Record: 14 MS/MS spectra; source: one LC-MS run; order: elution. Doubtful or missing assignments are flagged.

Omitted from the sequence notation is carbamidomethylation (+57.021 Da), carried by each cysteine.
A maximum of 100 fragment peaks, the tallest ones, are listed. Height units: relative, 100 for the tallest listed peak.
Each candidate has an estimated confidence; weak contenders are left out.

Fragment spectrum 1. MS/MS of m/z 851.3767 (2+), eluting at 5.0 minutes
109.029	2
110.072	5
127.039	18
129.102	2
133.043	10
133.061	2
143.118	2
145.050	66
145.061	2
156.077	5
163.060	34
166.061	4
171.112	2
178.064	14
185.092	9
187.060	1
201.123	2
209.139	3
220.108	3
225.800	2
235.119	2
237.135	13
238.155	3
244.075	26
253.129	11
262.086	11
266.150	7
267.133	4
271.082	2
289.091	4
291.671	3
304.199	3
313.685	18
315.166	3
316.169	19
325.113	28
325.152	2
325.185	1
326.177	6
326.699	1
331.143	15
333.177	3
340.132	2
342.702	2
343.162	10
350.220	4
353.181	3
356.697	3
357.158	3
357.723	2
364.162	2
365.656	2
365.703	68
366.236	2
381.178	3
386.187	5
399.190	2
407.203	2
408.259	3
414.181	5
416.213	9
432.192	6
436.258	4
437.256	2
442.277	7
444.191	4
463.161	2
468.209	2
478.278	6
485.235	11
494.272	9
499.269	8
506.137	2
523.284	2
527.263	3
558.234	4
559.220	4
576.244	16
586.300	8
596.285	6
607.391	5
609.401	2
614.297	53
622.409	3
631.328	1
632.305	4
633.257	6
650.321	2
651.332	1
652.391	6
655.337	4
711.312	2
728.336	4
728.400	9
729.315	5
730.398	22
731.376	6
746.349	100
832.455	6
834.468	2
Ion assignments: none
Top hit: no confident match

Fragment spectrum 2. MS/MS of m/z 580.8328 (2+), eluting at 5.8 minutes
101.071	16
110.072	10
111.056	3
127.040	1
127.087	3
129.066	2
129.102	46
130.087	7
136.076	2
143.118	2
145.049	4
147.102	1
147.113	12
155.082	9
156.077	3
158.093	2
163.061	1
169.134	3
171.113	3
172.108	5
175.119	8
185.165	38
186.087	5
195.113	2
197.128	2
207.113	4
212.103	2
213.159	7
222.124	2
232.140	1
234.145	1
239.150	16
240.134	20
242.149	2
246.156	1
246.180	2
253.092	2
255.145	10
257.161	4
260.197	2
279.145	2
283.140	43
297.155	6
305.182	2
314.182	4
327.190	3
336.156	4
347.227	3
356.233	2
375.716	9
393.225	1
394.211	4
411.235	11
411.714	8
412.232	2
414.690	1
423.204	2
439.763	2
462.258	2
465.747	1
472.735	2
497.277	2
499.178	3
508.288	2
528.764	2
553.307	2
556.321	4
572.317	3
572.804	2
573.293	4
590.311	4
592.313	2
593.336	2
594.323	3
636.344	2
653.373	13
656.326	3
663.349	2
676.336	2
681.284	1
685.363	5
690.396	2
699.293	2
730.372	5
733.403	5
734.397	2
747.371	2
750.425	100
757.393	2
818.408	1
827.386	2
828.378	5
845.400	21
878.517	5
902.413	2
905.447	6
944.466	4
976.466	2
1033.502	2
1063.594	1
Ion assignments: 175.119 is y1; 232.140 is y2; 556.321 is y5; 653.373 is y6; 327.190 is y6++; 750.425 is y7; 375.716 is y7++; 878.517 is y8; 439.763 is y8++; 1063.594 is y10; 155.082 is b2; 283.140 is b3; 411.235 is b4; 508.288 is b5; 158.093 is y1-NH3; 636.344 is y6-NH3; 733.403 is y7-NH3; 393.225 is b4-H2O; 394.211 is b4-NH3; 685.363 is b7-NH3; 127.087 is a2; 255.145 is a3; 572.317 is precursor-NH3++; 314.182 is int. GQK; 101.071 is immonium Q
Top hit: PGQKPPPVQGR
Confidence: 0.90

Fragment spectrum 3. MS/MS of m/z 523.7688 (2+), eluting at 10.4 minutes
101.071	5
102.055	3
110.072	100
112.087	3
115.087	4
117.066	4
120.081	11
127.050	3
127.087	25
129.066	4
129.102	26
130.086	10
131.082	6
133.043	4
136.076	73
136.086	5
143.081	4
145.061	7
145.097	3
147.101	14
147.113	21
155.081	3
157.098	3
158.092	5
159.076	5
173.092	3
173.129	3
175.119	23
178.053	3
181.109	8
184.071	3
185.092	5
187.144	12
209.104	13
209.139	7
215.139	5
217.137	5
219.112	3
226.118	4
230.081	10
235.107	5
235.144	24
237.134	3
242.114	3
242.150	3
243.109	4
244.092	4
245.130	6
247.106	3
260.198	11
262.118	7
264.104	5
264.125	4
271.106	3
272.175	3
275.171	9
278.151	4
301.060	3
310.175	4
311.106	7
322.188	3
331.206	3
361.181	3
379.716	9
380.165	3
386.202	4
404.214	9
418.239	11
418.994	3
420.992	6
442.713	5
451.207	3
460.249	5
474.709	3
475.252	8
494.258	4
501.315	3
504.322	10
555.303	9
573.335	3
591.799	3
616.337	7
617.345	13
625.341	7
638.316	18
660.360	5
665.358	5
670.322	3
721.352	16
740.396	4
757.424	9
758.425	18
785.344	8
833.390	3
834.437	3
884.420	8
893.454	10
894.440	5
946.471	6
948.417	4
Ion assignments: none
Top hit: unassigned
Several fragments fit a peptide of similar m/z: VYM[Oxidation]YAEGAK (2+), giving 147.113 is y1; 275.171 is y3; 404.214 is y4; 475.252 is y5; 638.316 is y6; 948.417 is y8

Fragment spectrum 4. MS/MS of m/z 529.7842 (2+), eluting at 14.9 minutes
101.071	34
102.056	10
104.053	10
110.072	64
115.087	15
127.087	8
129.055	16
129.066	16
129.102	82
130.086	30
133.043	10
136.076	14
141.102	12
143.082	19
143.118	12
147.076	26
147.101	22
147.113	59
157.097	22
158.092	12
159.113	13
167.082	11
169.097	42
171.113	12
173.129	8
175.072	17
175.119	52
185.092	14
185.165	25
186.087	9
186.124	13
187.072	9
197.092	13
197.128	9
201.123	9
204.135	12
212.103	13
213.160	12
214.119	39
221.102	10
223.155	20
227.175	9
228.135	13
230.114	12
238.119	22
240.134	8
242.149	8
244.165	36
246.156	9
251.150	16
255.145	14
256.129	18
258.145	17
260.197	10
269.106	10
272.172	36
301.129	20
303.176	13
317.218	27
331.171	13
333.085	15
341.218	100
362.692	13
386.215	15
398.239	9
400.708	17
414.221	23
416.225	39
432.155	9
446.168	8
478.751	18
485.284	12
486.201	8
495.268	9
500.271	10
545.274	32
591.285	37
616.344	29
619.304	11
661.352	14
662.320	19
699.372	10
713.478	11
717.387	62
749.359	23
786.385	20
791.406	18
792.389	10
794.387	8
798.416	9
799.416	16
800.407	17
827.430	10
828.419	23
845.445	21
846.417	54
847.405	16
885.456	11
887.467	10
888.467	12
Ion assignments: 175.119 is y1; 272.172 is y2; 416.225 is y4; 616.344 is y6; 717.387 is y7; 845.445 is y8; 214.119 is b3; 158.092 is y1-NH3; 255.145 is y2-NH3; 699.372 is y7-H2O; 827.430 is y8-H2O; 828.419 is y8-NH3; 414.221 is y8-H2O++; 186.124 is a3; 101.071 is immonium Q
Top hit: GGVQTSLGSPR
Confidence: 0.95

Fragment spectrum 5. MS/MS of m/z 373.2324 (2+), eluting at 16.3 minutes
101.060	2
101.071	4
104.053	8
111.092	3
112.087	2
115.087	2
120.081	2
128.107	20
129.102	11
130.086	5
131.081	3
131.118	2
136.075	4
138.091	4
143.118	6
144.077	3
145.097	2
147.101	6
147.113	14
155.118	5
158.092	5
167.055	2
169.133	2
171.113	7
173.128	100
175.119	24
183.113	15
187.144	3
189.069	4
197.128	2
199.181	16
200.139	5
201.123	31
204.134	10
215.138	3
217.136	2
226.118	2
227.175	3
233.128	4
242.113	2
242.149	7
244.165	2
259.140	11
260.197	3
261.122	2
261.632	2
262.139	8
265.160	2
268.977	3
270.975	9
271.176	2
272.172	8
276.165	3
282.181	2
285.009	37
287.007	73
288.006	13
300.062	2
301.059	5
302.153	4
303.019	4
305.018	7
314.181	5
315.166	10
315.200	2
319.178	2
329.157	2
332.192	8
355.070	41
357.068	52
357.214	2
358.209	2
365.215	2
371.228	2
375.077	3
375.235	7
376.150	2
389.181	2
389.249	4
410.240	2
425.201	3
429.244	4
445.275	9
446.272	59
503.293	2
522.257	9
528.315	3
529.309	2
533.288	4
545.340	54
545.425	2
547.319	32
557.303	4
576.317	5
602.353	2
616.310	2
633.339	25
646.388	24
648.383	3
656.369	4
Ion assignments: 175.119 is y1; 276.165 is y2; 389.249 is y3; 446.272 is y4; 545.340 is y5; 646.388 is y6; 201.123 is b2; 357.214 is b4; 158.092 is y1-NH3; 259.140 is y2-NH3; 429.244 is y4-NH3; 528.315 is y5-NH3; 183.113 is b2-H2O; 282.181 is b3-H2O; 173.128 is a2; 371.228 is int. TVGI; 112.087 is immonium R-NH3
Top hit: VTVGITR
Confidence: 0.95

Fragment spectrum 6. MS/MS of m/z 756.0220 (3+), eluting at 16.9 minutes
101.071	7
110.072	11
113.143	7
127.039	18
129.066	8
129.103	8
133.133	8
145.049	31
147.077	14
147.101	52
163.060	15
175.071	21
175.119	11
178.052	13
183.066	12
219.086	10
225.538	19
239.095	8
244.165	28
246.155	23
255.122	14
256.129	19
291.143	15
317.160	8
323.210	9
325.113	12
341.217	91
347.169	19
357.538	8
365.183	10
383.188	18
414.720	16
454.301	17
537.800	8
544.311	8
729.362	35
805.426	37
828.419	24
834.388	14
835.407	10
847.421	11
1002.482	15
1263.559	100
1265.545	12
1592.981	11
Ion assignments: none
Top hit: no reliable match

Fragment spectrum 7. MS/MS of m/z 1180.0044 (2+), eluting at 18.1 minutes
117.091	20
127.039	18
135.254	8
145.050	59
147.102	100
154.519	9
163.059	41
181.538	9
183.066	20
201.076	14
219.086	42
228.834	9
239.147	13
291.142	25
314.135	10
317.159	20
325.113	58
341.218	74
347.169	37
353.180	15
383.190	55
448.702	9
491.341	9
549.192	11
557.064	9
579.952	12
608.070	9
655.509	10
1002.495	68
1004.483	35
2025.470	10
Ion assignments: none
Top hit: unassigned

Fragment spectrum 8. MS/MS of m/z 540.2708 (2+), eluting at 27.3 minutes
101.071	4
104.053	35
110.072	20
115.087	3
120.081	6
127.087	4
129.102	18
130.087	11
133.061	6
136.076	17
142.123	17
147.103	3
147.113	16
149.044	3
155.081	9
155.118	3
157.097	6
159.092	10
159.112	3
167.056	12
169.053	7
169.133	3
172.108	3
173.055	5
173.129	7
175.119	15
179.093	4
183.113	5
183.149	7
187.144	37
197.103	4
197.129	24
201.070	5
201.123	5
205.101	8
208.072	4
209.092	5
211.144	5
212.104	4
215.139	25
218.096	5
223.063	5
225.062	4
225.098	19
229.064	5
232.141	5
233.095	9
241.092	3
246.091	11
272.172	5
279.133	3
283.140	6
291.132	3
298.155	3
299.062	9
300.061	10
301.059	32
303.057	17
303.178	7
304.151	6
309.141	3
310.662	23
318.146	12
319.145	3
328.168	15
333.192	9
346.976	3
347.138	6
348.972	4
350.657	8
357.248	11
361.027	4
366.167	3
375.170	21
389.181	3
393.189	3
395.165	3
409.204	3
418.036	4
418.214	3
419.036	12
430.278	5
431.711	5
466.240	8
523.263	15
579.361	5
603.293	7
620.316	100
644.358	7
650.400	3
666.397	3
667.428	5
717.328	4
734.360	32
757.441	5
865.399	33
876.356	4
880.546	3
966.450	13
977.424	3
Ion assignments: none
Top hit: unassigned

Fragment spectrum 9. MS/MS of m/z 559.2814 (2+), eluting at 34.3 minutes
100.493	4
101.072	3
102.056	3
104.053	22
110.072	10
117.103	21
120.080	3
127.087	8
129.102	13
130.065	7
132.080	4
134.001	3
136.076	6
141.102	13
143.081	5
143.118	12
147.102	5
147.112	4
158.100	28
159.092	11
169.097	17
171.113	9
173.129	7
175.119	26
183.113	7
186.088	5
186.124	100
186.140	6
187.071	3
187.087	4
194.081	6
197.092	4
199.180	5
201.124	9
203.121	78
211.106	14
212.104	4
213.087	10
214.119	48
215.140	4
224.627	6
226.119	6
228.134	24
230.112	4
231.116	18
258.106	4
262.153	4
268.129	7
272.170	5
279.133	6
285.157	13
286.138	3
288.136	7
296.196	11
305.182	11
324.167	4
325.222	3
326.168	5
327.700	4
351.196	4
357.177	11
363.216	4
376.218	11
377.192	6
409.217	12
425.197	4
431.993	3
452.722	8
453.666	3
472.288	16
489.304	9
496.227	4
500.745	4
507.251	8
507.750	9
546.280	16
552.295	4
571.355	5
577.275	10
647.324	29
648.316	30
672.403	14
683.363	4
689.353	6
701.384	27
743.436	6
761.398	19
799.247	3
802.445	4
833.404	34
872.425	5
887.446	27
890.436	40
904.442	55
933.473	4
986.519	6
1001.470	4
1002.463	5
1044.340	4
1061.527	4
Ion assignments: 175.119 is y1; 262.153 is y2; 409.217 is y3; 546.280 is y4; 647.324 is y5; 324.167 is y5++; 833.404 is y6; 904.442 is y7; 452.722 is y7++; 214.119 is b2; 285.157 is b3; 197.092 is b2-NH3; 268.129 is b3-NH3; 186.124 is a2; 496.227 is int. AWTH; 110.072 is immonium H; 120.080 is immonium F; 159.092 is immonium W
Top hit: NVAWTHFSR
Confidence: 0.95
Looks chimeric with: MVGEPDIAGTK (2+), giving 147.112 is y1; 231.116 is b2; 288.136 is b3; 305.182 is y3; 376.218 is y4; 489.304 is y5; 701.384 is y7; 887.446 is y9; 986.519 is y10

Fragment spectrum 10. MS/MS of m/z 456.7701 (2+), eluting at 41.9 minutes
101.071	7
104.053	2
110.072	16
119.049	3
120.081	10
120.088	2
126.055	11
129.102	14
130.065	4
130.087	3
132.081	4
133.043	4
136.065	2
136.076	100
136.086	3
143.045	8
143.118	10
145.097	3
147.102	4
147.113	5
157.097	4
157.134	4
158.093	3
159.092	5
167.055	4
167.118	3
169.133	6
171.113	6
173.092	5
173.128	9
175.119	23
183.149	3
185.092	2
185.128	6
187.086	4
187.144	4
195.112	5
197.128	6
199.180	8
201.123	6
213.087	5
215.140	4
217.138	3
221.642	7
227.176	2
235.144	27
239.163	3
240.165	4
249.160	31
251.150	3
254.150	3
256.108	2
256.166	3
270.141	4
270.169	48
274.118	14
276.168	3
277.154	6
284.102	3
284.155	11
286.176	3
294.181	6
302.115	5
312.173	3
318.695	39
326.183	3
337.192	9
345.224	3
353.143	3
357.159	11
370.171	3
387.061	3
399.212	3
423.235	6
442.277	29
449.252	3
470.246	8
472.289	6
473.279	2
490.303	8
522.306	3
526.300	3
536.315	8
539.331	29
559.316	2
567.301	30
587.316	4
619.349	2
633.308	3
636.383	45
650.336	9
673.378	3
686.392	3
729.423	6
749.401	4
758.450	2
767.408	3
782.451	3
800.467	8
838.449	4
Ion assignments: 175.119 is y1; 345.224 is y3; 442.277 is y4; 221.642 is y4++; 539.331 is y5; 270.169 is y5++; 636.383 is y6; 318.695 is y6++; 277.154 is b2; 158.093 is y1-NH3; 522.306 is y5-NH3; 249.160 is a2; 143.118 is int. GI-CO; 167.118 is int. PP-CO; 171.113 is int. GI; 195.112 is int. PP; 136.076 is immonium Y
Top hit: YLPPPGIR
Confidence: 0.75
Looks chimeric with: DWQTASLPASHR (3+), giving 302.115 is b2; 399.212 is y3; 470.246 is y4; 567.301 is y5; 838.449 is y8

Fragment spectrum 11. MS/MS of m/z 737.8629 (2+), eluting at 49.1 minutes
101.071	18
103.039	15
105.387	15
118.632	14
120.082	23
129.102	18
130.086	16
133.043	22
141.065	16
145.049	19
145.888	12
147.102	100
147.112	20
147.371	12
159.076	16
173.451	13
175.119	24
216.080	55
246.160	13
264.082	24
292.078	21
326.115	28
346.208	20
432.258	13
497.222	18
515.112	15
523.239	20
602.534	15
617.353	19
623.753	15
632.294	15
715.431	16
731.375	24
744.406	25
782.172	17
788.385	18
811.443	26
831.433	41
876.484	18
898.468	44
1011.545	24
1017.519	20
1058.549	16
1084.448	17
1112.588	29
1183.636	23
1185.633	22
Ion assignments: 175.119 is y1; 617.353 is y5; 811.443 is y7; 898.468 is y8; 1011.545 is y9; 1112.588 is y10; 1183.636 is y11; 292.078 is b2; 133.043 is a1; 264.082 is a2
Top hit: CMATLSGHTELVR
Confidence: 0.95

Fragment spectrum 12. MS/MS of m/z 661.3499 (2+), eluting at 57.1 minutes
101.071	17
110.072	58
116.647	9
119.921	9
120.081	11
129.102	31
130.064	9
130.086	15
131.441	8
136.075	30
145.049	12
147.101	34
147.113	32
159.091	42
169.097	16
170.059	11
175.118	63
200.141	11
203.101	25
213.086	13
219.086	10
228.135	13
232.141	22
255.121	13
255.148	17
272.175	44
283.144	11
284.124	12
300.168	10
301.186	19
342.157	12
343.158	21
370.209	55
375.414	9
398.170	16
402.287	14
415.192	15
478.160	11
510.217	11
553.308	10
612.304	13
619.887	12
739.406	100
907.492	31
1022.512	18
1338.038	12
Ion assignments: 147.113 is y1; 739.406 is y7; 370.209 is y7++; 907.492 is y9; 1022.512 is y10; 300.168 is b2; 415.192 is b3; 129.102 is y1-H2O; 130.086 is y1-NH3; 272.175 is a2; 284.124 is int. DPA; 101.071 is immonium Q; 159.091 is immonium W
Top hit: WLDPAPPAQQAK
Confidence: 0.75

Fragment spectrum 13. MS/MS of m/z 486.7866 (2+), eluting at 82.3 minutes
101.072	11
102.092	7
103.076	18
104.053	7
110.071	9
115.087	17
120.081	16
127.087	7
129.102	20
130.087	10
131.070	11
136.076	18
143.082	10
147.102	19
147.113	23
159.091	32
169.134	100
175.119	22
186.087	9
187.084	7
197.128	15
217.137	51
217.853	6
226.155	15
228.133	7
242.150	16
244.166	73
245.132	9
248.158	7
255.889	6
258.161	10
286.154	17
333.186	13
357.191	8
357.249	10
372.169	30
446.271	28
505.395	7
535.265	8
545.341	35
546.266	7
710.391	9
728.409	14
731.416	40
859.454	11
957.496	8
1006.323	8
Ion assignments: 175.119 is y1; 333.186 is y3; 446.271 is y4; 545.341 is y5; 731.416 is y6; 143.082 is b2; 242.150 is b3; 258.161 is y2-H2O; 115.087 is a2; 357.191 is int. AVW; 159.091 is immonium W
Top hit: AAVWVLGTR
Confidence: 0.95

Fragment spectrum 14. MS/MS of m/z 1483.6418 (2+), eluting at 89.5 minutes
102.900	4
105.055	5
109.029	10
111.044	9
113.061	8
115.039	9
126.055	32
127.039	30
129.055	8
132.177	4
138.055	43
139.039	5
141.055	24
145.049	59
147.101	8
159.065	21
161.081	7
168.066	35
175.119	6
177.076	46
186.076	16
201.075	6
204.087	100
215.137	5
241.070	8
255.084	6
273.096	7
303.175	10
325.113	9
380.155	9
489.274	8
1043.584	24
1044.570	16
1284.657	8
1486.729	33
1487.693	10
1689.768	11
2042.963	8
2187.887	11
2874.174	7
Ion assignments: none
Top hit: unassigned

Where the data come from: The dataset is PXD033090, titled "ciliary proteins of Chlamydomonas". The sample comes from Chlamydomonas reinhardtii. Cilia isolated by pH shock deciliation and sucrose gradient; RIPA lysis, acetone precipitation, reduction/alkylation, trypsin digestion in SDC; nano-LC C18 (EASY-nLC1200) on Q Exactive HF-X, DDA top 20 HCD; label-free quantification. Conditions of this sample: strain: 21gr (CC-1690, mt+); genotype: wild type; material: cilia. The peptides result from digestion with trypsin. Fragmentation type: HCD.